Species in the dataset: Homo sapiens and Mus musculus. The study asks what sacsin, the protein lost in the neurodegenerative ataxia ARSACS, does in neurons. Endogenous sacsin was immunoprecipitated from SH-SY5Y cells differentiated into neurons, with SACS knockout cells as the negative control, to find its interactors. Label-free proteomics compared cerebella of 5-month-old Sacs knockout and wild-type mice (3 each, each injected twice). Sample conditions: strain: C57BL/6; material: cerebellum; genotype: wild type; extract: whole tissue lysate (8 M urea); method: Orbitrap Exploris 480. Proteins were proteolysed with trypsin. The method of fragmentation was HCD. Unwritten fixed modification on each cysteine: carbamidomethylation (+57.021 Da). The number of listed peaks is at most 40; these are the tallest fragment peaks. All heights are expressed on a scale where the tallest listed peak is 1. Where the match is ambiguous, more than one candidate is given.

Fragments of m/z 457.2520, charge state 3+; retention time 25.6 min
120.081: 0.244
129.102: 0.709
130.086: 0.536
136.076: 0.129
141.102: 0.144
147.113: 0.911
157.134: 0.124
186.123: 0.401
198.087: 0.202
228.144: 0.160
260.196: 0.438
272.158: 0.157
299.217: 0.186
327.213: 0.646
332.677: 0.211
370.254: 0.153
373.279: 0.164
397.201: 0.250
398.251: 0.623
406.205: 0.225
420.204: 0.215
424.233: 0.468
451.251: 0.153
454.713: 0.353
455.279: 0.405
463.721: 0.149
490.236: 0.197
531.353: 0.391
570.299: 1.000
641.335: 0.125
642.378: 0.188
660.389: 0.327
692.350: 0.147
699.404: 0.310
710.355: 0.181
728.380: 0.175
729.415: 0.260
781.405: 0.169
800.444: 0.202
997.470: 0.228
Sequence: RAVAGDAS(-h2o)ESALLK
Certainty: probable, 85%
Next best: anything else, outside chance, 15%
Calculated mass: 1368.7361 Da | Mass error: -1.4 ppm | Observed mass: 1368.734 Da | Residues the ladder does not order: R1-A2, G5-D6
Ion assignments: b6 570.299, y1 147.113, y1-H2O 129.102, b3 327.213, b4 398.251, y1-NH3 130.086, y2 260.196, y5 531.353, b10-H2O(2+) 454.713, y6 660.389, y7 729.415, b11 997.470, b9(2+) 420.204, y8 800.444, b11-H2O(2+) 490.236, y6-H2O 642.378, a3 299.217, b8 710.355, y3 373.279, b2 228.144, int(SAL) 272.158, a4 370.254, parent-H2O(3+) 451.251, b10(2+) 463.721, b8-H2O 692.350, b7 641.335